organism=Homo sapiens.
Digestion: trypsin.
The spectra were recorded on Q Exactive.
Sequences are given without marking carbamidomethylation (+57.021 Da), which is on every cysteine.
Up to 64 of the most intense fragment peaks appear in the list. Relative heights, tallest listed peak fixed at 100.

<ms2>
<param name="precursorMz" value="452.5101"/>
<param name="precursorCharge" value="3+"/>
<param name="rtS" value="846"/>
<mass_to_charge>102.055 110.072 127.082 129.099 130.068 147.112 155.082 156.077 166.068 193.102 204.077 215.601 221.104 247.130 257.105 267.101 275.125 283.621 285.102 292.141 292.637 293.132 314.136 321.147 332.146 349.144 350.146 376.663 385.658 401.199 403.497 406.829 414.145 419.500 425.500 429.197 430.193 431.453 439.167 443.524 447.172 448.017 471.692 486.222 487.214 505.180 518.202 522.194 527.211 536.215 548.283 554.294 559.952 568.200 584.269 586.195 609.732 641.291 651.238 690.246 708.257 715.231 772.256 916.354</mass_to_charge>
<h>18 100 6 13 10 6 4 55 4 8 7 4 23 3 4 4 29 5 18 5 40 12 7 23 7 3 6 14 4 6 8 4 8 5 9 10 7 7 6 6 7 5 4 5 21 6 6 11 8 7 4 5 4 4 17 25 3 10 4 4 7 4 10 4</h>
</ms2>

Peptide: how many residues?
12 residues.

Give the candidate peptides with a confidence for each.
M[Oxidation]HEGDEGPGHHH
Assignment confidence: almost certain

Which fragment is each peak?
102.055 is imm. E | 110.072 is imm. H | 155.082 is int GP | 156.077 is y1 | 215.601 is y3++ | 221.104 is b2-CH4SO | 257.105 is a2 | 275.125 is y2-H2O | 285.102 is b2 | 292.141 is int PGH | 292.637 is y5++ | 293.132 is y2 | 321.147 is y6++ | 332.146 is int GHH | 350.146 is b3-CH4SO | 376.663 is y7-H2O++ | 403.497 is y11+++ | 414.145 is b3 | 429.197 is int PGHH | 430.193 is y3 | 471.692 is y9++ | 487.214 is y4 | 522.194 is b5-CH4SO | 527.211 is y10-H2O++ | 536.215 is y10++ | 584.269 is y5 | 586.195 is b5 | 641.291 is y6 | 651.238 is b6-CH4SO | 708.257 is b7-CH4SO | 715.231 is b6 | 772.256 is b7